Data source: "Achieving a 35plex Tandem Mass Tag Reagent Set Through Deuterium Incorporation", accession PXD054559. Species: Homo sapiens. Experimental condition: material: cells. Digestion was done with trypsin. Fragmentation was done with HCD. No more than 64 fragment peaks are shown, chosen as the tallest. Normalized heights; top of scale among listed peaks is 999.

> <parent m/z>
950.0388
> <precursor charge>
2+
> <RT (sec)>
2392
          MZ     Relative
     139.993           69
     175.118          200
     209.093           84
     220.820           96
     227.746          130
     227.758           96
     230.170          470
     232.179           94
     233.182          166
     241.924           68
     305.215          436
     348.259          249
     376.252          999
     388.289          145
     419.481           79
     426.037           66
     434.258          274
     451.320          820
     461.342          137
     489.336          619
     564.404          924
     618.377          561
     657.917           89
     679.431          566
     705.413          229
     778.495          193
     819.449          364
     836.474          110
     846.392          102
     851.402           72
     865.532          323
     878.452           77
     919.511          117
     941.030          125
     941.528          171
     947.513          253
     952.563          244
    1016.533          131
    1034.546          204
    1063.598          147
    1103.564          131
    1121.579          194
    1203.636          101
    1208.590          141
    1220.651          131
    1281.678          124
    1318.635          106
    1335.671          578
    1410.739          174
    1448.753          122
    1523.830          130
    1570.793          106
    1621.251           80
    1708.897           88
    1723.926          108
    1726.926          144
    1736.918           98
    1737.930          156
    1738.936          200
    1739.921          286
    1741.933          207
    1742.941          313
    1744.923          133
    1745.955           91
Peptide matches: {"[TMTpro]-AIESNQSSVDLK[TMTpro]": 0.99}
Modified residues: a TMTpro tag on the N-terminus and a TMTpro tag on K12
Elemental formula: C69[13C]14H141N17[15N]4O28
Calculated monoisotopic mass: 1898.0606 Da
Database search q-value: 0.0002
Protein match: Nuclear exosome regulator NRDE2 (NRDE2, Q9H7Z3)
Residues: 373-384
Taxon: Homo sapiens
Assigned peaks: b1 (376.252), y2 (564.404), y1 (451.320), b2 (489.336), b10 (1335.671), y3 (679.431), b3 (618.377), cleaved tag (305.215), b5 (819.449), y5 (865.532), b6 (947.513), a1 (348.259), y6 (952.563), b4 (705.413), b7 (1034.546), b8 (1121.579), y4 (778.495), y10 (1410.739), precursor-17^2+ (941.528), y7-17 (1063.598), a2 (461.342), b8-18 (1103.564), b7-18 (1016.533), b9 (1220.651), y11 (1523.830), precursor-18^2+ (941.030), b11 (1448.753), a6 (919.511), b10-17 (1318.635)